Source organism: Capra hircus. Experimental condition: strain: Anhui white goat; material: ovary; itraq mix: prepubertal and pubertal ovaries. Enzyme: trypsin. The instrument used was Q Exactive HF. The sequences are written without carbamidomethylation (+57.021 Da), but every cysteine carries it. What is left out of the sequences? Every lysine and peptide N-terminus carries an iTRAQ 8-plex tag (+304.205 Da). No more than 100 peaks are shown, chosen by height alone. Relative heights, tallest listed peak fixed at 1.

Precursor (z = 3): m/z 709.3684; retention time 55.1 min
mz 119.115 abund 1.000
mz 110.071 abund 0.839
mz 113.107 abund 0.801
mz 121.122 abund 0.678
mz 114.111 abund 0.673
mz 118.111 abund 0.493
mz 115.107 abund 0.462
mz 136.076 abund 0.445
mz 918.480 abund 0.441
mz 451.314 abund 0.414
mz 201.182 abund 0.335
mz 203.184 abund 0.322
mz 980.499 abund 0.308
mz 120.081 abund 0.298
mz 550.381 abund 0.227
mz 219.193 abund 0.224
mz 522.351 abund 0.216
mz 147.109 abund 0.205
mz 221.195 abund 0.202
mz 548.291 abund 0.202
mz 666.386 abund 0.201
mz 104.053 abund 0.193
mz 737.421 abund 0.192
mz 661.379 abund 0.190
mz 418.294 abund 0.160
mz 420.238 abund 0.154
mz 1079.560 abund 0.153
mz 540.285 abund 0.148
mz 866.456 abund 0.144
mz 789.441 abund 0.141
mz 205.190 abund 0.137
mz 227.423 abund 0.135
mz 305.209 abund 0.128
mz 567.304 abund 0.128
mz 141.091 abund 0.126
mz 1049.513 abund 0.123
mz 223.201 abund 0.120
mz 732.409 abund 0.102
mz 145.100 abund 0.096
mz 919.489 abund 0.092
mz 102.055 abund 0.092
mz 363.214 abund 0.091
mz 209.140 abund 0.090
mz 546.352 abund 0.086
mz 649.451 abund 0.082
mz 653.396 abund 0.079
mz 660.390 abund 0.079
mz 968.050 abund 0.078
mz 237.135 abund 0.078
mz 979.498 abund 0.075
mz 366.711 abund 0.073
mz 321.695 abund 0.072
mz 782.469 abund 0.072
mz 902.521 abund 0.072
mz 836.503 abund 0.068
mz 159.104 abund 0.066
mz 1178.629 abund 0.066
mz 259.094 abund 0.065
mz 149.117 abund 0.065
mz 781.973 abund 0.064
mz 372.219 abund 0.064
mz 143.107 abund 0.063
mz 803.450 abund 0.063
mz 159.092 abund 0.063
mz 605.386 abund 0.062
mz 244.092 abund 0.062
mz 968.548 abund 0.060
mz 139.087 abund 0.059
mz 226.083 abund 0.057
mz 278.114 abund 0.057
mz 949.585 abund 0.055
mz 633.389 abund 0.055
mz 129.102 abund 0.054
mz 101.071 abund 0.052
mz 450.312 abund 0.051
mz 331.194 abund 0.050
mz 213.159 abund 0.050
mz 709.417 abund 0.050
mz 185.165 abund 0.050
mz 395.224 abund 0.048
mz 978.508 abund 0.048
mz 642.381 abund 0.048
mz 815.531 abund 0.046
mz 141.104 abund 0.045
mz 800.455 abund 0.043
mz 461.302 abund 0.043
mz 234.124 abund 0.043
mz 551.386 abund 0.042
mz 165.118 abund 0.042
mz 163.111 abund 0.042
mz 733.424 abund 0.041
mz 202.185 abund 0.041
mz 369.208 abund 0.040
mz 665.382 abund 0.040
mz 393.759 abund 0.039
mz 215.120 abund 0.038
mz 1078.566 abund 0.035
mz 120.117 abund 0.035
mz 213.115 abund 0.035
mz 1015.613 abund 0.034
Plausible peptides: {"DQLAADMYNFMAK": "99%"}
Modifications: only the fixed ones | Calculated monoisotopic mass: 2125.0798 Da | Matched intensity: 47% | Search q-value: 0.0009 | Observed mass: 2125.083 Da | Stretches of unproven order: Y8-N9
What each peak is:
  101.071 imm. Q
  104.053 imm. M
  113.107 tag reporter
  114.111 tag reporter
  115.107 tag reporter
  118.111 tag reporter
  119.115 tag reporter
  120.117 tag reporter
  121.122 tag reporter
  136.076 imm. Y
  305.209 tag ion
  420.238 b1
  451.314 y1
  522.351 y2
  548.291 b2
  633.389 a3
  653.396 y3
  661.379 b3
  732.409 b4
  800.455 y4
  803.450 b5
  918.480 b6
  919.489 b6 M+1
  1049.513 b7